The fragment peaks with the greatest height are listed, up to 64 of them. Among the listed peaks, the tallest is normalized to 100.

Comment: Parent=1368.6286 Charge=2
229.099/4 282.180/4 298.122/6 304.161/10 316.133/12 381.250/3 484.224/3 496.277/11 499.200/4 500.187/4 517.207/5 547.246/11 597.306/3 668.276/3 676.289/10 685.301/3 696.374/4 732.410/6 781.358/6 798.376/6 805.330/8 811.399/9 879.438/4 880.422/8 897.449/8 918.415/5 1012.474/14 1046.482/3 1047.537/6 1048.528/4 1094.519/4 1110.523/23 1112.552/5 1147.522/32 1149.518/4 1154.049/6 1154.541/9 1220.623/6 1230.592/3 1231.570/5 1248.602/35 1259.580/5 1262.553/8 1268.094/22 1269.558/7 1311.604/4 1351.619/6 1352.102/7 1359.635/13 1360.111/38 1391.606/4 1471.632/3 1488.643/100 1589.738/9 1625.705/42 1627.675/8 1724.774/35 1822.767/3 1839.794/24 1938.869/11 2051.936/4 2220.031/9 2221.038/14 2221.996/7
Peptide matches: {"NSPMSPALVDVHPEDTQLEENEER": "99%"}
Mods: none
Calculated monoisotopic mass: 2735.2345 Da
Mass error: +3.0 ppm
Bonds covered: 19 of 23
Organism: Homo sapiens
Order not shown by the fragments: P3-M4, P6-A7, N21-E22, E23-R24
Identified fragments: 304.16 [y2], 547.25 [y4], 676.29 [y5], 805.33 [y6], 918.42 [y7], 1046.48 [y8], 1147.52 [y9], 1262.55 [y10], 1391.61 [y11], 1488.64 [y12], 1625.71 [y13], 1724.77 [y14], 1839.79 [y15], 1938.87 [y16], 2051.94 [y17], 2220.03 [y19], 1110.52 [y19^2], 1154.05 [y20^2], 1268.09 [y22^2], 1311.60 [y23^2], 517.21 [b5], 685.30 [b7], 798.38 [b8], 897.45 [b9], 1012.47 [b10], 1248.60 [b12], 1589.74 [b15], 1471.63 [y12-NH3], 1822.77 [y15-NH3], 1259.58 [y22-NH3^2], 499.20 [b5-H2O], 500.19 [b5-NH3], 668.28 [b7-NH3], 781.36 [b8-NH3], 879.44 [b9-H2O], 880.42 [b9-NH3], 1094.52 [b11-NH3], 1230.59 [b12-H2O], 1231.57 [b12-NH3], 1360.11 [precursor-NH3^2], 229.10 [PM internal], 282.18 [PAL internal], 298.12 [SPM-H2O internal], 316.13 [SPM internal], 381.25 [PALV internal], 484.22 [PMSPA internal], 496.28 [PALVD internal], 597.31 [PMSPAL internal], 1154.54 [y20^2 isotope], 2221.04 [y19 isotope]

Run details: The sample was prepared from Homo sapiens. Recorded for this sample: material: peripheral blood mononuclear cell nuclear extract; treatment: none (nuclear proteome); extract: nuclear extract, FASP digest; method: label-free, SAX fractionation; fraction: SAX pH 3. Fragmentation = HCD.